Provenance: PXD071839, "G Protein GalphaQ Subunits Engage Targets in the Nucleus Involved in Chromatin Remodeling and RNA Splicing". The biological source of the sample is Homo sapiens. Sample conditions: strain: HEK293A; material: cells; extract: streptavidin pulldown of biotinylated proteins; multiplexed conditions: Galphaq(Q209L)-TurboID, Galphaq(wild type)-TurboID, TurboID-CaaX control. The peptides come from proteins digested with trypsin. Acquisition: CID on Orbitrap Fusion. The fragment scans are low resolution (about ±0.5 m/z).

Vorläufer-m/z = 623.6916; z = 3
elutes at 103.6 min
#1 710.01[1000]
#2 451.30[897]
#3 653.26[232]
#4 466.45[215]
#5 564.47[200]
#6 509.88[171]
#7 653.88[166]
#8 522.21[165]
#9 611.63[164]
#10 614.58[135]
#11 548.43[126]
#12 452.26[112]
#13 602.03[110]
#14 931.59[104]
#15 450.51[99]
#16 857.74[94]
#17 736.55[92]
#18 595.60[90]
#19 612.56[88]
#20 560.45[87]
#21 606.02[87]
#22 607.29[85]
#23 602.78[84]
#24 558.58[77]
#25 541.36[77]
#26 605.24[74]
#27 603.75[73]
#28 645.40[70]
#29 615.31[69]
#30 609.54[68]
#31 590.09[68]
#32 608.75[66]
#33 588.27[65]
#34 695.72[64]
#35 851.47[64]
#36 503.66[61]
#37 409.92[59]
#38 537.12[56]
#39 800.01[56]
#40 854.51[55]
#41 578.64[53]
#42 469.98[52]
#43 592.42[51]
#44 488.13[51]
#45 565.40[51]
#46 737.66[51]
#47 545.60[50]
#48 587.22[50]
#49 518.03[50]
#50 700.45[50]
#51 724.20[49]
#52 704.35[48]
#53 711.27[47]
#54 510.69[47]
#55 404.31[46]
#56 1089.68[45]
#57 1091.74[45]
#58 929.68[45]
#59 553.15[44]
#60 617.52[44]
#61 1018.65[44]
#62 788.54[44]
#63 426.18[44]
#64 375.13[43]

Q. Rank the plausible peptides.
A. (+304.21)-VTAQNLSDGDIK(+304.21)
Assignment confidence: firm

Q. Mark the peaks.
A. y1+ +K(+304.21) (451.30), y2+ +I (564.47), y4+ +GD (736.55), y5+ +D (851.47), y6++ +S (469.98), b1+ +(+304.21)-V (404.31), b4+ +TAQ (704.35), b6+ +NL (931.59), b6++ (466.45), b7+ +S (1018.65), b7++ (509.88), b10++ +DGD (653.26), b11++ +I (710.01), a3+ (548.43), y1+ iso1 (452.26), y2+ iso1 (565.40), y4+ iso1 (737.66)

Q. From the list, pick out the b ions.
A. b1, b4, b6, b7, b10 and b11.

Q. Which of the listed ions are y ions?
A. y1, y2, y4, y5 and y6.

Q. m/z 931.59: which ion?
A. m/z 931.59: b6+, the first 6 residues (VTAQNL), charge 1+.